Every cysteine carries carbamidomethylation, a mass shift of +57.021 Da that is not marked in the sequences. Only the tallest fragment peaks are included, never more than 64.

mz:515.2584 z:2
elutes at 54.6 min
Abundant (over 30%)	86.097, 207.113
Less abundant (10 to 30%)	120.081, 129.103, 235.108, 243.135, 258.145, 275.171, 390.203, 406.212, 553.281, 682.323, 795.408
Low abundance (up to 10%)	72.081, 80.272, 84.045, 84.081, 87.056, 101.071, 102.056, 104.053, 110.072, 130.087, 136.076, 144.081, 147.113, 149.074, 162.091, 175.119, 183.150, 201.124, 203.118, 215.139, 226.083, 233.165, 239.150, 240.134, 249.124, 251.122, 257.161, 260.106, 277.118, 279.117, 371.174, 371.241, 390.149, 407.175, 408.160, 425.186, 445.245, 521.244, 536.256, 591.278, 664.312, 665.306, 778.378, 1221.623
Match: SFIEFMQK, 99%
PTMs: none; Elemental formula: C48H72N10O13S; Error: +2.1 ppm; Share of listed intensity explained: 86%; Cleavages seen: 6 of 7; Observed mass: 1028.502 Da; Residues whose order the peaks leave open: S1-F2
Ions assigned:
  147.113 y_1
  275.171 y_2
  406.212 y_3
  553.281 y_4
  682.323 y_5
  795.408 y_6
  235.108 b_2
  129.103 y_1-H2O
  130.087 y_1-NH3
  257.161 y_2-H2O
  258.145 y_2-NH3
  536.256 y_4-NH3
  664.312 y_5-H2O
  778.378 y_6-NH3
  207.113 a_2
  215.139 int. IE-CO
  243.135 int. IE
  249.124 int. EF-CO
  251.122 int. FM-CO
  260.106 int. MQ
  277.118 int. EF
  279.117 int. FM
  390.149 int. EFM-H2O
  390.203 int. FIE
  407.175 int. FMQ
  408.160 int. EFM
  521.244 int. IEFM
  84.045 imm(E-H2O)
  84.081 imm(K-NH3)
  86.097 imm(L/I)
  101.071 imm(Q)
  102.056 imm(E)
  104.053 imm(M)
  120.081 imm(F)

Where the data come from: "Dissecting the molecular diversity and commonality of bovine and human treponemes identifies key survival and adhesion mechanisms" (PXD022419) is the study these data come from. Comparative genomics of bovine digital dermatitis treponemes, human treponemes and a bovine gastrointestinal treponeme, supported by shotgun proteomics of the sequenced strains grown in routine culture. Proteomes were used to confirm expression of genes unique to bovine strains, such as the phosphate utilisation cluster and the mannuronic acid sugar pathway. Conditions of this sample: organism: Treponema phagedenis; material: cell pellet. Proteins were proteolysed with trypsin. Instrument = Q Exactive.